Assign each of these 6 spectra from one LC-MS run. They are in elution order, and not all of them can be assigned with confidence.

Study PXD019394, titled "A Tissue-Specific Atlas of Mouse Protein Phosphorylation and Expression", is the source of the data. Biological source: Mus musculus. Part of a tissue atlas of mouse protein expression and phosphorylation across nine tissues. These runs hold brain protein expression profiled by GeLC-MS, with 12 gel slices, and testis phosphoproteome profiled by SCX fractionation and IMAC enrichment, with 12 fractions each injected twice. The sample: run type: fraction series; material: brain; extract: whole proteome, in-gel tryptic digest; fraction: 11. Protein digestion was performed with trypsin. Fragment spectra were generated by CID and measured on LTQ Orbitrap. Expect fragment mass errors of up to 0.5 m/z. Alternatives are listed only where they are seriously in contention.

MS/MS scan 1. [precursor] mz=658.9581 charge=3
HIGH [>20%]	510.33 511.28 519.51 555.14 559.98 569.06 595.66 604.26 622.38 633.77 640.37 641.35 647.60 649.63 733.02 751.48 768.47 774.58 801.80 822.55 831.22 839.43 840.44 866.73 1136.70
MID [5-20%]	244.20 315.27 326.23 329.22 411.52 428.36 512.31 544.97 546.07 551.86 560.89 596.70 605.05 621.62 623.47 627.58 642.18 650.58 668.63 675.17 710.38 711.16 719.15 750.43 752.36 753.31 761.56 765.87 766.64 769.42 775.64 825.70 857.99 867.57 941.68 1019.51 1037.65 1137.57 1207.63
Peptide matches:
1. NEAIQAAHDSVAQEGQC[Trioxidation]R | high
Molecular formula: C76H123N27O33S
Matched intensity: 66%
Bond coverage: 12 of 17
Protein's organism: Mus musculus
What each peak is: {"326.23": "y2+", "511.28": "y4+", "640.37": "y5+", "768.47": "y6+", "839.43": "y7+", "675.17": "y12++", "710.38": "y13++", "774.58": "y14++", "831.22": "y15++", "866.73": "y16++", "244.20": "b2+", "315.27": "b3+", "428.36": "b4+", "1037.65": "b10+", "519.51": "b10++", "1136.70": "b11+", "569.06": "b11++", "1207.63": "b12+", "604.26": "b12++", "668.63": "b13++", "733.02": "b14++", "761.56": "b15++", "825.70": "b16++", "622.38": "y5-H2O+", "750.43": "y6-H2O+", "510.33": "b10-H2O++", "559.98": "b11-H2O++", "512.31": "y4+ M+1", "623.47": "y5-H2O+ M+1", "641.35": "y5+ M+1", "769.42": "y6+ M+1", "840.44": "y7+ M+1", "1137.57": "b11+ M+1"}

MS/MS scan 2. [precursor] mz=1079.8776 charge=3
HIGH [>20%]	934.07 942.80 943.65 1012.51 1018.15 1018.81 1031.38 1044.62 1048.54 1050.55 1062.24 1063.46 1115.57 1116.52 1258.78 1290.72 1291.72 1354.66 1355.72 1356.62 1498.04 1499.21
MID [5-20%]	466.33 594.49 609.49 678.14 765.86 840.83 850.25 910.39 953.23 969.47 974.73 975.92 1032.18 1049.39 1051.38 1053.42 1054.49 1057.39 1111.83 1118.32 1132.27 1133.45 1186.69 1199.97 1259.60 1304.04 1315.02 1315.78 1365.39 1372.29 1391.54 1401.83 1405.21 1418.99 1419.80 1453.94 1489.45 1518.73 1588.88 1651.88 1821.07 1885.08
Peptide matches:
1. ADPVLLN[Deamidated]N[Deamidated]HSNLKPAPTVPAAPSSPDATSEPK | moderate
2. ADPVLLNN[Deamidated]HSN[Deamidated]LKPAPTVPAAPSSPDATSEPK | very low
3. ADPVLLN[Deamidated]NHSN[Deamidated]LKPAPTVPAAPSSPDATSEPK | very low
Positional isomers that this scan does not fully resolve.
Protein's organism: Mus musculus
What each peak is, assuming the first: {"466.33": "y9++", "1018.81": "y10+", "1115.57": "y11+", "1186.69": "y12+", "1354.66": "y14+", "678.14": "y14++", "1453.94": "y15+", "1651.88": "y17+", "910.39": "y19++", "974.73": "y20++", "1199.97": "y24++", "1315.02": "y26++", "609.49": "b6+", "1290.72": "b12+", "942.80": "b18++", "1062.24": "b21++", "1304.04": "b26++", "1498.04": "b30++", "1401.83": "b13-NH3+", "1031.38": "y21++ or b31+++", "1116.52": "y11+ M+1", "1355.72": "y14+ M+1"}

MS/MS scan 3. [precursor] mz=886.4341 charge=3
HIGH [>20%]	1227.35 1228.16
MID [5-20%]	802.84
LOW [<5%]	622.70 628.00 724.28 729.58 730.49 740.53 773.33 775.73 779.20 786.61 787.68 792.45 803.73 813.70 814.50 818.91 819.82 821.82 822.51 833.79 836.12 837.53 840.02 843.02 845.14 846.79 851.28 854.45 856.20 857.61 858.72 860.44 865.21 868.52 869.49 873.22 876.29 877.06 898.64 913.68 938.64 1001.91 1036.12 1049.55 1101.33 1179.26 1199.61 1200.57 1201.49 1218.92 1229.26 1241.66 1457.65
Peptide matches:
1. YGRSTTTTDMITEVGTAFSRLFTT at M+1 | low
What each peak is: {"1199.61": "y11+", "868.52": "b8+", "1227.35": "b11+", "729.58": "b13++", "779.20": "b14++", "851.28": "b8-NH3+", "1200.57": "y11+ M+1", "1228.16": "b11+ M+1"}

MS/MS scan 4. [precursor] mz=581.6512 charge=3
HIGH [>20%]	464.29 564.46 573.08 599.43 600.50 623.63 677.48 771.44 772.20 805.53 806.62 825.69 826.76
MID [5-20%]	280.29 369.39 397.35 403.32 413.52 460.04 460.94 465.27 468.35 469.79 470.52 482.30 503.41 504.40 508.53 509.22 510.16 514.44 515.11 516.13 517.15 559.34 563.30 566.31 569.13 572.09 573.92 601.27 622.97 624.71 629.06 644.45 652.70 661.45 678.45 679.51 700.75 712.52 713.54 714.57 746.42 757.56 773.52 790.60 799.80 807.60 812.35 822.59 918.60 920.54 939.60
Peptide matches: none found

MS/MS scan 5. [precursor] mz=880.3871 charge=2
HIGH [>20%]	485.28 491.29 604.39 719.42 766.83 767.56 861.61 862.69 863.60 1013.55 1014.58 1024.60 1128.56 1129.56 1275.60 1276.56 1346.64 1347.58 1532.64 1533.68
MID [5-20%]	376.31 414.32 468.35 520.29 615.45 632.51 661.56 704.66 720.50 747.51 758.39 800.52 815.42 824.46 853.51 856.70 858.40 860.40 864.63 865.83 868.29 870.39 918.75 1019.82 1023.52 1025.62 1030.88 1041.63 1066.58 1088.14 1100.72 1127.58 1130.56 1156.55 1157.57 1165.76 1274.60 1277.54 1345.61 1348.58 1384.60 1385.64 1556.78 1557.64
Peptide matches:
1. LNWAFN[Deamidated]MYDLDGDGK | very high
Molecular formula: C79H110N18O26S
Matched intensity: 61%
Bond coverage: 10 of 14
Protein's organism: Mus musculus
What each peak is: {"376.31": "y4+", "491.29": "y5+", "604.39": "y6+", "719.42": "y7+", "1013.55": "y9+", "1128.56": "y10+", "1275.60": "y11+", "1346.64": "y12+", "1532.64": "y13+", "766.83": "y13++", "414.32": "b3+", "485.28": "b4+", "632.51": "b5+", "747.51": "b6+", "1041.63": "b8+", "1156.55": "b9+", "1384.60": "b11+", "1556.78": "b13+", "468.35": "b4-NH3+", "615.45": "b5-NH3+", "860.40": "b7-H2O+", "1023.52": "b8-H2O+", "720.50": "y7+ M+1", "1014.58": "y9+ M+1", "1129.56": "y10+ M+1", "1276.56": "y11+ M+1", "1347.58": "y12+ M+1", "1385.64": "b11+ M+1", "1533.68": "y13+ M+1", "1557.64": "b13+ M+1"}

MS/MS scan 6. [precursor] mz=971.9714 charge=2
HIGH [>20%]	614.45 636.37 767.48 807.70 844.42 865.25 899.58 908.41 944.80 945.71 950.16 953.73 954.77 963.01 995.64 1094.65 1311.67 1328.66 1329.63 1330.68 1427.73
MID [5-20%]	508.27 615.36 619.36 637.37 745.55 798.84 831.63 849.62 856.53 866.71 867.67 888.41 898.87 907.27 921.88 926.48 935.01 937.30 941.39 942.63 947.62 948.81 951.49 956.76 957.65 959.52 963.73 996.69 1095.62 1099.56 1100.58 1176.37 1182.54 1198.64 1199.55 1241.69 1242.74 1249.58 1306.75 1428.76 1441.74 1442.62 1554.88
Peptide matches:
1. TIDWVSFVEVMPQNQK + a sodium ion in place of a proton (+21.982 Da) (site open) | high
Protein's organism: Mus musculus
What each peak is: {"614.45": "y5+", "745.55": "y6+", "844.42": "y7+", "995.64": "y8+", "1094.65": "y9+", "1241.69": "y10+", "1328.66": "y11+", "1427.73": "y12+", "807.70": "y13++", "865.25": "y14++", "849.62": "b7+", "1099.56": "b9+", "1198.64": "b10+", "1329.63": "b11+", "1554.88": "b13+", "831.63": "b7-H2O+", "1311.67": "b11-H2O+ or y11-NH3+", "963.01": "precursor-H2O++", "996.69": "y8+ M+1", "1095.62": "y9+ M+1", "1100.58": "b9+ M+1", "1199.55": "b10+ M+1", "1242.74": "y10+ M+1", "1330.68": "b11+ M+1", "1428.76": "y12+ M+1"}